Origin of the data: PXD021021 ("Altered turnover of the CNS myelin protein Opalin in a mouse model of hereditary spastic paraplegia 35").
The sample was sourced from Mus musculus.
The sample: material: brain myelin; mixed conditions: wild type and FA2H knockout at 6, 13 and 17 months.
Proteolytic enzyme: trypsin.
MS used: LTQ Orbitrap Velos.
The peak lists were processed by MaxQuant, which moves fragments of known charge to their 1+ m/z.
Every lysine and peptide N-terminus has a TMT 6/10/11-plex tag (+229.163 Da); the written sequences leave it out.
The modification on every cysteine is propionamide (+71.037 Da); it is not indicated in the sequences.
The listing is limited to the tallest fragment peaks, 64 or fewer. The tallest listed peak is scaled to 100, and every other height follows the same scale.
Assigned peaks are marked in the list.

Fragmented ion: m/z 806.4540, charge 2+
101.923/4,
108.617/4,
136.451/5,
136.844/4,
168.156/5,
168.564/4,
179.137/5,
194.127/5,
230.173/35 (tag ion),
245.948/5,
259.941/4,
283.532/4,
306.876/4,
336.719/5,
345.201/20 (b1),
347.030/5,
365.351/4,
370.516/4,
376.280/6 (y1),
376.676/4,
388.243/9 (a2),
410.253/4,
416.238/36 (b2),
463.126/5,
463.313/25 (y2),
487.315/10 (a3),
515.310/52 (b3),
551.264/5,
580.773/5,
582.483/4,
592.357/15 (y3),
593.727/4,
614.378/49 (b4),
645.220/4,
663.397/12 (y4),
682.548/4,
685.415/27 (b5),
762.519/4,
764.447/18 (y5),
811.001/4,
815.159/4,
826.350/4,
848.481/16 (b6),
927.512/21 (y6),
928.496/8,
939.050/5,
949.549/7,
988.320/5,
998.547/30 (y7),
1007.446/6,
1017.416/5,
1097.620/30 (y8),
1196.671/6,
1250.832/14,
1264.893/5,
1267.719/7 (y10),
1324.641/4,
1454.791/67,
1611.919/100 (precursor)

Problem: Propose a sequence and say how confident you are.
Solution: DAVVAYTAESK
Estimated probability: 99%
Also possible: none close

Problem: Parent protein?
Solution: Solute carrier family 12 member 2 (Slc12a2, P55012), residues 263 to 273.